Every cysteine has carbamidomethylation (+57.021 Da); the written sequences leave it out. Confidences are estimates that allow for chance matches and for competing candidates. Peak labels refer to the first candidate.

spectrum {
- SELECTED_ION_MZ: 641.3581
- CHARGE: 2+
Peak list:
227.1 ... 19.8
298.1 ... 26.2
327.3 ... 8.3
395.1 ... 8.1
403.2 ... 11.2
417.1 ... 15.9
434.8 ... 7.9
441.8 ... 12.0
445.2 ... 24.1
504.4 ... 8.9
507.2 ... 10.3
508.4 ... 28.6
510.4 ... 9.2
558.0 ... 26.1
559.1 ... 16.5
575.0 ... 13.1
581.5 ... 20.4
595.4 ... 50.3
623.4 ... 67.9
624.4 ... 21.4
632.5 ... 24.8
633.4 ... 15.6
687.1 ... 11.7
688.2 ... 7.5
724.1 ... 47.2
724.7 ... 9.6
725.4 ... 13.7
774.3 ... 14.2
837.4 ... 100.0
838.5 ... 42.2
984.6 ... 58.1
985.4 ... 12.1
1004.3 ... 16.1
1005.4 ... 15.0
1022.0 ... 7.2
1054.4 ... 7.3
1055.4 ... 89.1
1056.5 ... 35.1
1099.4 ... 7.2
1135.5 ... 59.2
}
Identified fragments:
ion	m/z
y4	508.4
y5	595.4
y6	724.1
y7	837.4
y8	984.6
y9	1055.4
b2	227.1
b3	298.1
b4	445.2
b5	558.0
b6	687.1
b7	774.3
b10	1135.5
b9-H2O	1004.3
a4	417.1
prec-H2O++	632.5
y7 M+1	838.5
y8 M+1	985.4
y9 M+1	1056.5
Proposed peptide: (ac)-LAAFLESTFLK
Posterior probability: 0.80
Alternative assignments: none

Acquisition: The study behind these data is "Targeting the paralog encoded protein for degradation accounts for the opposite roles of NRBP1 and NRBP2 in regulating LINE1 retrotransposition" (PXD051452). The sample comes from Homo sapiens. The study asks how the paralogous pseudokinases NRBP1 and NRBP2 regulate LINE1 retrotransposition. Endogenous NRBP1/2 was immunoprecipitated from MCF-7 cells with an antibody recognising both proteins and compared with a normal rabbit IgG control, in three replicates, to define the interactome. CHAPS lysis, anti-NRBP1/2 or IgG immunoprecipitation on Protein G Dynabeads, 4–12% Bis-Tris gel, in-gel trypsin digestion; nanoLC C18 on LTQ Orbitrap XL (TOP5) or Orbitrap Elite (TOP25), data-dependent acquisition. Experimental condition: strain: MCF-7; material: cells; extract: immunoprecipitate, in-gel trypsin digest. Protease: trypsin. Fragments were measured at unit resolution, so match them within 0.5 m/z.